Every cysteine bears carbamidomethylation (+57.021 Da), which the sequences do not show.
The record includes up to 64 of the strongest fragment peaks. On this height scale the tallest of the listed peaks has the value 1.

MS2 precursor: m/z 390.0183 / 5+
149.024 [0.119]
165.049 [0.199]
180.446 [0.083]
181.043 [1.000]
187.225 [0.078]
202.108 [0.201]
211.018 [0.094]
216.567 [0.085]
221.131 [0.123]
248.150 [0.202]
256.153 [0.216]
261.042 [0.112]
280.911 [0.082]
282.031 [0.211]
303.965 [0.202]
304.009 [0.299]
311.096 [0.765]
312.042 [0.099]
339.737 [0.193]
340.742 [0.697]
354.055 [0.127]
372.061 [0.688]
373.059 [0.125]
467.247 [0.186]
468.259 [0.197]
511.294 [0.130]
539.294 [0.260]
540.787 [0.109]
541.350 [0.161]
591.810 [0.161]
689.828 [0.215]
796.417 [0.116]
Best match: ADRPVILTFHDIGLNHK (strong, 90%)
PTMs: none; Chemical formula: C88H140N26O24; Mass error: +0.9 ppm; Share of listed intensity explained: 13%; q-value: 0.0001
Peak identities:
* 256.153 = y4^2
* 467.247 = y8^2
* 511.294 = y4
* 539.294 = b5
* 540.787 = y9^2
* 796.417 = y7

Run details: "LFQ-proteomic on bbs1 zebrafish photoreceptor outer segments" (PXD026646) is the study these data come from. Organism(s): Danio rerio. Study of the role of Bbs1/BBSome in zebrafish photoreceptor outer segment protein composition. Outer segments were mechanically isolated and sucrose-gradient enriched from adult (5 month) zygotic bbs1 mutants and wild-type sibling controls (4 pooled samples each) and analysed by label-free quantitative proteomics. Sample details: material: photoreceptor outer segments (retina); genotype: bbs1 knockout; time: adult, 5 months; extract: sucrose gradient enriched outer segments. Proteins were proteolysed with trypsin. Instrument: Q Exactive HF; fragmentation: HCD.